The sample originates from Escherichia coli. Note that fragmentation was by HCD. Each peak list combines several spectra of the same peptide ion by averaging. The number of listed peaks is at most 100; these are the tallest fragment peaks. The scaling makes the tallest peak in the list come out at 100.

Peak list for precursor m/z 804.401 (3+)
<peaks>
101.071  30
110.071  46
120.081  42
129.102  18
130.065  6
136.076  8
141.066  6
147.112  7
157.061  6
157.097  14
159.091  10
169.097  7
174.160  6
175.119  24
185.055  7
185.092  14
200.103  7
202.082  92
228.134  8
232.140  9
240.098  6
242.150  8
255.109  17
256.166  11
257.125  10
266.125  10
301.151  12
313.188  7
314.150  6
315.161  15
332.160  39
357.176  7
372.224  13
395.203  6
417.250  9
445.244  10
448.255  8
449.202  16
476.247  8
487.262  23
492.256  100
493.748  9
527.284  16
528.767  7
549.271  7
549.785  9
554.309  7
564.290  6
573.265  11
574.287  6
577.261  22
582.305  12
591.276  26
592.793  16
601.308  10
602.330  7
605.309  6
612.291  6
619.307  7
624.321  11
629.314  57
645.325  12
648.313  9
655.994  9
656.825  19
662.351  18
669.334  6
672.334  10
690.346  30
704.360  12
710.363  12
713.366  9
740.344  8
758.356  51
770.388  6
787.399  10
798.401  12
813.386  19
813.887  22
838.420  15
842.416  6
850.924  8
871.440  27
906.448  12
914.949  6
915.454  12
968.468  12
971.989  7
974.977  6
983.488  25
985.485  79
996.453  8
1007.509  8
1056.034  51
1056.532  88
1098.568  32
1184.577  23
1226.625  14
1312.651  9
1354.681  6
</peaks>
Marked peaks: y4 = 492.256, b9 = 1056.532, b8 = 985.485, y5 = 629.314, y6 = 758.356, Imm-H = 110.071, Imm-F = 120.081, b3 = 332.160, Imm-Q = 101.071, y7 = 871.440, y1 = 175.119, b10 = 1184.577, b11++ = 656.825, b10++ = 592.793, b7 = 838.420, y5++ = 315.161, a2 = 157.097, b2 = 185.092, b5 = 582.305, b8-NH3 = 968.468, b12-H2O++ = 704.360, b6 = 710.363, precursor-H2O+++ = 798.401, y15++ = 915.454, y15-H2O++ = 906.448, b4 = 445.244, QQ internal = 257.125, HQ internal = 266.125, y2 = 232.140, b12++ = 713.366, b11 = 1312.651, a4 = 417.250, b11-NH3++ = 648.313, y6-H2O = 740.344, QL internal = 242.150, Imm-Y = 136.076, b9++ = 528.767, a5 = 554.309, QLN[+0.9840] internal = 357.176, AQ internal = 200.103, y5-NH3 = 612.291, b5-H2O = 564.290, y10-H2O++ = 605.309, y16-H2O++ = 974.977, y3 = 395.203, y14-H2O++ = 842.416, b3-H2O = 314.150, y11-H2O++ = 669.334
Potential peptides:
1) SPFIHQQFAQQLN[+0.9840]IEHPYGR [95%]
Mods: deamidation on N13 | Matched intensity: 57% | Backbone bonds with an ion: 18 of 19